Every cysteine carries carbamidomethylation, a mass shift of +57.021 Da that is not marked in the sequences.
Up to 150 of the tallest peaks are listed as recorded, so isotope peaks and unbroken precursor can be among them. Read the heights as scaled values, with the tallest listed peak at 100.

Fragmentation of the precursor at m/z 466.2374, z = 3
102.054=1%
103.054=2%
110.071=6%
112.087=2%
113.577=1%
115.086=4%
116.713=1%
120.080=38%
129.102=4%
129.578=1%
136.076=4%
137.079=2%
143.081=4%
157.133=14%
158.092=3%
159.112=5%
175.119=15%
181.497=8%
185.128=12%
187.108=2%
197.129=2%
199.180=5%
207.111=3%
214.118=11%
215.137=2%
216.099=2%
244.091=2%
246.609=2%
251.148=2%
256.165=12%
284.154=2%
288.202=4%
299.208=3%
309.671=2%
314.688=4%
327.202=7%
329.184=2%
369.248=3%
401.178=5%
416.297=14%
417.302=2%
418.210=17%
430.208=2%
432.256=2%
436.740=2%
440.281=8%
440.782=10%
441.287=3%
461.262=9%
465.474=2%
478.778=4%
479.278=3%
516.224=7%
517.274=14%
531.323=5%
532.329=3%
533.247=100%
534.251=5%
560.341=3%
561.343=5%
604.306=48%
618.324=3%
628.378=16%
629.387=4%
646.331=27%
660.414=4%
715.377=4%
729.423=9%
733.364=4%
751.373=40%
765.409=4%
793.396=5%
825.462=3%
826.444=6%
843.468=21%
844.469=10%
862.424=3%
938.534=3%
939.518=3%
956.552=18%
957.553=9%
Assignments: 175.119 = y1 +R; 517.274 = y4 +VNE; 604.306 = y5 +S; 751.373 = y6 +F; 533.247 = b4; 646.331 = b5 +I; 793.396 = b6 +F; 158.092 = y1-17; 401.178 = y3-17; 733.364 = y6-18; 516.224 = b4-17; 862.424 = b7-18; 765.409 = a6; 159.112 = internal SV-28; 187.108 = internal SV; 214.118 = internal VN; 216.099 = internal NE-28; 244.091 = internal NE; 102.054 = imm E; 112.087 = imm R-17; 120.080 = imm F; 534.251 = b4 isotope
Best match: RFNDIFSVNER - confident
Mods: none | Theoretical neutral mass: 1395.6895 Da | Precursor error: +0.6 ppm | Matched intensity: 51% | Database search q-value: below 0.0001 | Protein: Phosphatidylserine decarboxylase proenzyme, mitochondrial (TGME49_225550, S8F0R8) | Position in protein: 295-305

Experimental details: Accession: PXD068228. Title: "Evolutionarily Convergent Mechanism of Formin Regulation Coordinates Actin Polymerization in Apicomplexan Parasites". Taxon: Toxoplasma gondii ME49. Digestion: trypsin. Mass spectrometer used: Orbitrap Eclipse.